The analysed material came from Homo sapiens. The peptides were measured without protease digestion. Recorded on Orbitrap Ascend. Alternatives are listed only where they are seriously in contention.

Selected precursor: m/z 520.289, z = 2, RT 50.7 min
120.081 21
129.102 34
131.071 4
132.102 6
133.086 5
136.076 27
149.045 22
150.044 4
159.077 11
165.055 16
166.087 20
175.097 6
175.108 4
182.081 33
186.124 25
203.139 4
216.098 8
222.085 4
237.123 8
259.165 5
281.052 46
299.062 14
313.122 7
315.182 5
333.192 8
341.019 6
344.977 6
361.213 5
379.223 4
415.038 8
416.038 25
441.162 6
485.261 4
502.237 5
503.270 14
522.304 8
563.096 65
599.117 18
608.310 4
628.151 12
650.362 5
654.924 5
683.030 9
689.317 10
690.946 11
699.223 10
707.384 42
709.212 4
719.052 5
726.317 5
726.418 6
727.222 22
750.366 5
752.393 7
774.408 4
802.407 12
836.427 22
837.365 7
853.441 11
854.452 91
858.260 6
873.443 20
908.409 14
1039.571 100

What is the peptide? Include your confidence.
1. GKFGQVTRF	99%

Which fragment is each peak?
  166.087 y1 +F
  522.304 y4 +VTR
  650.362 y5 +Q
  707.384 y6 +G
  854.452 y7 +F
  186.124 b2 +GK
  333.192 b3 +F
  315.182 b3-H2O
  1039.571 p
  120.081 imm F

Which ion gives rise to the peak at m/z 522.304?
Peak at m/z 522.304, assigned y4: the last 4 residues (VTRF), charge 1+.

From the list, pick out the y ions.
y1, y4, y5, y6 and y7.